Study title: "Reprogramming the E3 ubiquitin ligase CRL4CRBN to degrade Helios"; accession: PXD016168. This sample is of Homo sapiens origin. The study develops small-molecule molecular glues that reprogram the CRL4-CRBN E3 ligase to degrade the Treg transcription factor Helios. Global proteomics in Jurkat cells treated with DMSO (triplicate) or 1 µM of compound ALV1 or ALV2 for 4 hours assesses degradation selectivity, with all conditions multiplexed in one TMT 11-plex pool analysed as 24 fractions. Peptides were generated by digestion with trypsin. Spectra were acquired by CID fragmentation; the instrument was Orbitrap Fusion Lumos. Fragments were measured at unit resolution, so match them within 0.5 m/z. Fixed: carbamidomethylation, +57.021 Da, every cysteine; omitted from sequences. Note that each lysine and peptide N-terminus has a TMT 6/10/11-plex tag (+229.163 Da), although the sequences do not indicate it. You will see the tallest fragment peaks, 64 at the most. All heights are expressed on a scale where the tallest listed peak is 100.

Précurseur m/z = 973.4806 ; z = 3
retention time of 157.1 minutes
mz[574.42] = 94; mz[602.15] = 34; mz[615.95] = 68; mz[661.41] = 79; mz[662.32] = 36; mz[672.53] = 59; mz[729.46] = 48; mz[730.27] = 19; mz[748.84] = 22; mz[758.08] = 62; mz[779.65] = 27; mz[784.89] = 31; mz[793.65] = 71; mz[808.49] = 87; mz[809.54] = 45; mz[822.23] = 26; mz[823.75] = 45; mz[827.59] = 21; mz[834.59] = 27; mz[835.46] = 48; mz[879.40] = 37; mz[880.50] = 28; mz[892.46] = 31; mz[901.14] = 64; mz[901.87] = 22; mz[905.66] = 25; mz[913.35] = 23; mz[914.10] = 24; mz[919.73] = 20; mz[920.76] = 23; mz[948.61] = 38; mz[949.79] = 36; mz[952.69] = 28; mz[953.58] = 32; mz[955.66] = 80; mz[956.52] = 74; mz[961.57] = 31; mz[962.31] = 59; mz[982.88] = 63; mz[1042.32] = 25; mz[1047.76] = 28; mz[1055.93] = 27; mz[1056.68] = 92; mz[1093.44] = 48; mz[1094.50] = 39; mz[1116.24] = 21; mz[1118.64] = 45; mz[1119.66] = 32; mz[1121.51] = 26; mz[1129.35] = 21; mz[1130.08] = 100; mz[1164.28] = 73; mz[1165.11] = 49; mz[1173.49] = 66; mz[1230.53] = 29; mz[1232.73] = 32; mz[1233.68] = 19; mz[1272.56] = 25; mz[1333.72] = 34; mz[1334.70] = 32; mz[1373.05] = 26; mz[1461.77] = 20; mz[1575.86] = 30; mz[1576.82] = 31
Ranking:
1. DCCTIVDHINGATNYFFSPTK (0.99)
PTMs: only the fixed ones | Theoretical neutral mass: 2917.4144 Da | Matched intensity: 56% | Backbone bonds with an ion: 14 of 20 | Taxon: Homo sapiens | Measured neutral mass: 2917.420 Da
Marked peaks:
y3: 574.42
y5: 808.49
y6: 955.66
y4: 661.41
b12++: 793.65
b8++: 615.95
b18++: 1173.49
b14++: 901.14
b15++: 982.88
b11++: 758.08
b9++: 672.53
b10++: 729.46
b7: 1093.44
y7: 1118.64
y5 M+1: 809.54
b7 M+1: 1094.50
b5: 879.40
y4 M+1: 662.32
y9: 1333.72
y7 M+1: 1119.66
y8: 1232.73
y9 M+1: 1334.70
y12 M+1: 1576.82
y12: 1575.86
b8: 1230.53
y12-H2O++: 779.65
b16++: 1055.93
b20++: 1272.56
y14++: 913.35
b11-H2O++: 748.84
b17++: 1129.35
y11: 1461.77
y8 M+1: 1233.68